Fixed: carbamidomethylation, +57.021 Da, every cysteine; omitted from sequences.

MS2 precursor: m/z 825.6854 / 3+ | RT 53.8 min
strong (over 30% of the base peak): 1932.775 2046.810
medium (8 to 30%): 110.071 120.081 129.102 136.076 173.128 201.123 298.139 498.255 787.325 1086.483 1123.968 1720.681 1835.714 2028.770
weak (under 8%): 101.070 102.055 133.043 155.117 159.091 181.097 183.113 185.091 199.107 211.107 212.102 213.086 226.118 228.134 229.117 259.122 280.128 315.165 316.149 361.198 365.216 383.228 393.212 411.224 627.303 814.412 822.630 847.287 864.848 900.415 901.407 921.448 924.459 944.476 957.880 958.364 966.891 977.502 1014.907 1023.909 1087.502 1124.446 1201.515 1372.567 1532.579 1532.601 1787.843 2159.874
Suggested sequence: EVSINPDSTCGNDWICEHRW 99%
Formula: C104H151N31O36S2; Monoisotopic mass: 2474.0379 Da; Precursor error: -1.4 ppm; Share of listed intensity explained: 74%; Cleavages seen: 15 of 19; Protein's organism: Mus musculus; Precursor neutral mass: 2474.034 Da
Ions assigned: a1 at 102.055; imm H at 110.071; imm C(cam) at 133.043; imm W at 159.091; internal-PD-CO at 185.091; a2 at 201.123; b2-H2O at 211.107; internal-NP at 212.102; internal-PD at 213.086; internal-IN at 228.134; b2 at 229.117; b3-H2O at 298.139; internal-SIN at 315.165; b3 at 316.149; y2 at 361.198; b4-H2O at 411.224; y3 at 498.255; y4 at 627.303; y5 at 787.325; y6 at 900.415; y15-H2O^2 at 957.880; y15-NH3^2 at 958.364; y15^2 at 966.891; y16-H2O^2 at 1014.907; y16^2 at 1023.909; y7 at 1086.483; y18^2 at 1123.968; y8 at 1201.515; y10 at 1372.567; y11 at 1532.601; y13 at 1720.681; y14 at 1835.714; y15 at 1932.775; y16-H2O at 2028.770; y16 at 2046.810; y17 at 2159.874

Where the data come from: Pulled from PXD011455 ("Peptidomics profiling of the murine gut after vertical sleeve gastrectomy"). The sample was obtained from Mus musculus. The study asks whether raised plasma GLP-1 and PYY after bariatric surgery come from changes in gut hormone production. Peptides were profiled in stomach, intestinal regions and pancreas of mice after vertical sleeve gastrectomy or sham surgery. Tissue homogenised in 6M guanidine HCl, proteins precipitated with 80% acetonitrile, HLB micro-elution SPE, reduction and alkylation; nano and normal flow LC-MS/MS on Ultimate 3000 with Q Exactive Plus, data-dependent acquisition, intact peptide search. Recorded for this sample: extract: 80% acetonitrile supernatant, HLB solid phase extraction, reduced and alkylated peptides. Measurement was carried out with no protease digestion.